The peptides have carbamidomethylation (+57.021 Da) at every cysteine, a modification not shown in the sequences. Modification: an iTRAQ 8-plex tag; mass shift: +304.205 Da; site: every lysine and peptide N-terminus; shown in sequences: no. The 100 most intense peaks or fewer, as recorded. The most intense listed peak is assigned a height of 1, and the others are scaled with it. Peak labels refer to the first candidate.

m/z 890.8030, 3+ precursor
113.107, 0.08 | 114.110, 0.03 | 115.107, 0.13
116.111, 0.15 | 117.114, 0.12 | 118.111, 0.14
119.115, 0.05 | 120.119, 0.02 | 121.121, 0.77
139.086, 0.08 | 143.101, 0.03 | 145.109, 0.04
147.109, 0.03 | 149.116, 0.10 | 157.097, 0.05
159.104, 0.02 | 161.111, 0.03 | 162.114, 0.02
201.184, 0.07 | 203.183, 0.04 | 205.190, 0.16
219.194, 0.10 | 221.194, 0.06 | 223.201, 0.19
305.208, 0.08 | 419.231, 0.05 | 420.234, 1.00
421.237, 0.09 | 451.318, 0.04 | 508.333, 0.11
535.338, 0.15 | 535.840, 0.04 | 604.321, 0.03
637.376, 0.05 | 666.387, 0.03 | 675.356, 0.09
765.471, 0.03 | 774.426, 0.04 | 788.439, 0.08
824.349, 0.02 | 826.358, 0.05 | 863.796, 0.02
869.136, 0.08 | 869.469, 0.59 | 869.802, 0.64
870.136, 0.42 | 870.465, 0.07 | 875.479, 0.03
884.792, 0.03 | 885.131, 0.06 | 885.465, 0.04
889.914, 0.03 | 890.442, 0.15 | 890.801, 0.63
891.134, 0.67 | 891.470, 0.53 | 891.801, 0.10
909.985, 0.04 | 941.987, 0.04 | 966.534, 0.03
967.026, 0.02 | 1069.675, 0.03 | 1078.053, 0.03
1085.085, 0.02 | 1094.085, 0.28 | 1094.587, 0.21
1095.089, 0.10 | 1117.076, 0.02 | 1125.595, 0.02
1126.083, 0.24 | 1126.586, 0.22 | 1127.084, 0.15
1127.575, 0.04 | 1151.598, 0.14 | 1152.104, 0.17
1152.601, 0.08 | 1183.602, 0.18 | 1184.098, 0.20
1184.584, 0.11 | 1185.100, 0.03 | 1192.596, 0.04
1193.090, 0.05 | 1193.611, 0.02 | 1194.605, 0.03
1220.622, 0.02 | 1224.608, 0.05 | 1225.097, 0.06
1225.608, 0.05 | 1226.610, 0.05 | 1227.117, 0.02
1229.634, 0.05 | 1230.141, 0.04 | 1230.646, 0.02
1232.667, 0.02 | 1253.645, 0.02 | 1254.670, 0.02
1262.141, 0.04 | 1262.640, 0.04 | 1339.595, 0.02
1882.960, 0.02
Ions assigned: 451.318 y1 +K, 508.333 y2 +G, 637.376 y3 +E, 1069.675 y4 +K, 535.338 y4++, 666.387 y6++ +FD, 774.426 y8++ +SE, 1882.960 y11 +SM(+15.99)T, 941.987 y11++, 1126.083 y15++, 420.234 b1 +D, 604.321 b3 +PS, 675.356 b4 +A, 788.439 b5 +L, 875.479 b6 +S, 909.985 y11-CH4SO++, 1094.085 y15-CH4SO++, 1117.076 y15-H2O++, 1192.596 b9-H2O, 869.469 precursor-CH4SO+++, 884.792 precursor-H2O+++, 890.801 precursor+++, 305.208 cleaved tag, 113.107 reporter, 114.110 reporter, 115.107 reporter, 116.111 reporter, 117.114 reporter, 118.111 reporter, 119.115 reporter, 120.119 reporter, 121.121 reporter, 421.237 b1 iso1, 535.840 y4++ iso1, 869.802 precursor-CH4SO+++ iso1, 870.136 precursor-CH4SO+++ iso2, 870.465 precursor-CH4SO+++ iso3, 885.131 precursor-H2O+++ iso1, 885.465 precursor-H2O+++ iso2, 891.134 precursor+++ iso1, 891.470 precursor+++ iso2, 891.801 precursor+++ iso3, 1094.587 y15-CH4SO++ iso1, 1095.089 y15-CH4SO++ iso2, 1126.586 y15++ iso1, 1127.084 y15++ iso2
Peptide candidates:
  DPSALSM(+15.99)TSEFDKEGK (99%)
Mods: oxidation on M7
Elemental formula: C94[13C]21H188N27[15N]3O39S
Intensity explained: 73%
Cleavages seen: 11 of 15
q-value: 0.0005
From protein: Pyridine nucleotide-disulfide oxidoreductase domain-containing protein 1 (PTTT1_LOCUS9729, A0A8J9TG59)
Position in protein: 61-76
Measured neutral mass: 2669.387 Da
Order not fixed by the main ion series: P2-S3, M7-T8, S9-E10, F11-D12

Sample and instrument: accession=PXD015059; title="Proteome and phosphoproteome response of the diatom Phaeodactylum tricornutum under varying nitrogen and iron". Sampled organism(s): Phaeodactylum tricornutum. Experimental condition: material: cells. Digestion enzyme: trypsin. Mass spectrometer: LTQ Orbitrap Velos.